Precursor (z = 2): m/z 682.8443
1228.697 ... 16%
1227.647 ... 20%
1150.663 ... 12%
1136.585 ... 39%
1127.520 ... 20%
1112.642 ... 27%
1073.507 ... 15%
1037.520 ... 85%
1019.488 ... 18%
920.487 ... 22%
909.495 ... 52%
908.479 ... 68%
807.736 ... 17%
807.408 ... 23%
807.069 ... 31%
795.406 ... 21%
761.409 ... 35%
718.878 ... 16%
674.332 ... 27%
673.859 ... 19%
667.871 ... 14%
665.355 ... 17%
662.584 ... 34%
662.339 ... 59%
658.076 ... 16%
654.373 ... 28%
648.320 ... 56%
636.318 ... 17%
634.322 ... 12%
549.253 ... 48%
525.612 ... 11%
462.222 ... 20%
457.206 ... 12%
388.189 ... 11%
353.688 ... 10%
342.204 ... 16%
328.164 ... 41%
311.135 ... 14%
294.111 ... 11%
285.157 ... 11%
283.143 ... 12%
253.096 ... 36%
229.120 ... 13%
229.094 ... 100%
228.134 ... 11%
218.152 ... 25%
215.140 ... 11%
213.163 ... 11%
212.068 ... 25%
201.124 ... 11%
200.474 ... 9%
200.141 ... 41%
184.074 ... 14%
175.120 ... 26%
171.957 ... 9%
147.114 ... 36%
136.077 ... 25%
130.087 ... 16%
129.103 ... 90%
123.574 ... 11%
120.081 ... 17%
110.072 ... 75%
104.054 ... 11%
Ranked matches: {"NNVEFLVSDEAK": "near certain, 99%"}
Precursor error: +8.9 ppm
Explained intensity: 50%
Bond coverage: 9 of 11
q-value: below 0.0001
From protein: Sulfite reductase (NADPH) (DEACI_0669, A0A8S0X3E4)
Organism: Acididesulfobacillus acetoxydans
Peak identities: y1 = 147.114, y2 = 218.152, y4 = 462.222, y5 = 549.253, y6 = 648.320, y7 = 761.409, y8 = 908.479, y9 = 1037.520, y10 = 1136.585, b2 = 229.094, b3 = 328.164, b4 = 457.206, y1-18 = 129.103, y1-17 = 130.087, y2-18 = 200.141, y2-17 = 201.124, b2-17 = 212.068, b3-17 = 311.135, parent-17^2 = 674.332, int LV = 213.163, int VE = 229.120, immonium F = 120.081

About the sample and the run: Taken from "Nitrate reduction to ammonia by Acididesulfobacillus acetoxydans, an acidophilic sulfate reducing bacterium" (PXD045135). The sample was obtained from Acididesulfobacillus acetoxydans. Digest: trypsin. Acquisition: HCD on Orbitrap Exploris 480.